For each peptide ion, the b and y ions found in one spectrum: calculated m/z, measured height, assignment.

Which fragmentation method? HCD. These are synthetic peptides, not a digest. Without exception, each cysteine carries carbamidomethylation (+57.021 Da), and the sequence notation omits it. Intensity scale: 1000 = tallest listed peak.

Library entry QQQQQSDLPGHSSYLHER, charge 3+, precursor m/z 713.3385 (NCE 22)
    257.124|278 (b2)
    385.183|111 (b3)
    513.242|56 (b4)
    591.786|1000 (y10^2+)
    648.328|611 (y11^2+)
    705.842|167 (y12^2+)
    749.358|722 (y13^2+)
    804.400|111 (y6)
    813.387|500 (y14^2+)
    843.359|111 (b7)
    877.416|333 (y15^2+)
    891.432|111 (y7)
    941.446|500 (y16^2+)
    1182.565|111 (y10)

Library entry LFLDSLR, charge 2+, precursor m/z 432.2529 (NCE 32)
    175.119|120 (y1)
    261.160|170 (b2)
    288.203|20 (y2)
    375.235|370 (y3)
    490.262|320 (y4)
    603.346|1000 (y5)
    750.414|370 (y6)

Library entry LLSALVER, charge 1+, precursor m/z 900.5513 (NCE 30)
    175.119|1000 (y1)
    227.175|80 (b2)
    304.162|150 (y2)
    314.207|100 (b3)
    385.245|570 (b4)
    498.329|380 (b5)
    597.397|190 (b6)
    674.383|80 (y6)

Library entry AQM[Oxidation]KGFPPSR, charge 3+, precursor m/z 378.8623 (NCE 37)
    175.119|460 (y1)
    180.106|30 (y3^2+)
    200.103|110 (b2)
    228.632|160 (y4^2+)
    262.151|100 (y2)
    347.138|30 (b3)
    359.204|1000 (y3)
    456.257|710 (y4)
    532.255|40 (b5)
    603.325|70 (y5)
    660.346|200 (y6)
    788.441|60 (y7)